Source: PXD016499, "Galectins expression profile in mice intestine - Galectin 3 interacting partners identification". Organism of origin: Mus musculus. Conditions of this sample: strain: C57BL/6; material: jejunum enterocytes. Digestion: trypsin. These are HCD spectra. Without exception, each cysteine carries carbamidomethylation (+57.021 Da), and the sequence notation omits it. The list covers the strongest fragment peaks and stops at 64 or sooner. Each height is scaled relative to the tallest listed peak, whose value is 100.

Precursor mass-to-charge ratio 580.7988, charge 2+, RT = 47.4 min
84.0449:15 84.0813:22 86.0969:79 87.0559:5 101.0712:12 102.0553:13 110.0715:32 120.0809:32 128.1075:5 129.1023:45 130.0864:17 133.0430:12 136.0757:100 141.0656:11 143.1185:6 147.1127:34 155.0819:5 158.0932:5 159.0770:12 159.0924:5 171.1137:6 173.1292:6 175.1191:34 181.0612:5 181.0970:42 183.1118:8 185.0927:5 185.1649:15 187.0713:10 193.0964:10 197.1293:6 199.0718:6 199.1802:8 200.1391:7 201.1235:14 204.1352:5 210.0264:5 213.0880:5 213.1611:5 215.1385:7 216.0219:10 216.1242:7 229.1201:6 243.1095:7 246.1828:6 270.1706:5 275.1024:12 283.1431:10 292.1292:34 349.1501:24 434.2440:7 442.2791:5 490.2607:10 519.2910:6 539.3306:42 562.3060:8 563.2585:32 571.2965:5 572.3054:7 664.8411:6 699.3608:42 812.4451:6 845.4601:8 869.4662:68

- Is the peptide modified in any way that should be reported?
  None to report.

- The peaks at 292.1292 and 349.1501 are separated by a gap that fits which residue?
  The gap is 57.0209, which matches glycine (G), residue mass 57.0215.

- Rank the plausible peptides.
  1) YQGICPPVAR 99%

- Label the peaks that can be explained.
  * 175.1191 = y1
* 442.2791 = y4
* 539.3306 = y5
* 270.1706 = y5²⁺
* 699.3608 = y6
* 812.4451 = y7
* 869.4662 = y8
* 292.1292 = b2
* 349.1501 = b3
* 158.0932 = y1-NH3
* 275.1024 = b2-NH3
* 143.1185 = int GI-CO
* 171.1137 = int GI
* 197.1293 = int PV
* 84.0449 = imm Q-NH3
* 86.0969 = imm L/I
* 101.0712 = imm Q
* 133.0430 = imm C(cam)
* 136.0757 = imm Y

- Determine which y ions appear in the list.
  y1, y4, y5, y6, y7 and y8.

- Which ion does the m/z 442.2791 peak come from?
  m/z: 442.2791 | Ion: y4 | Description: the last 4 residues (PVAR), charge 1+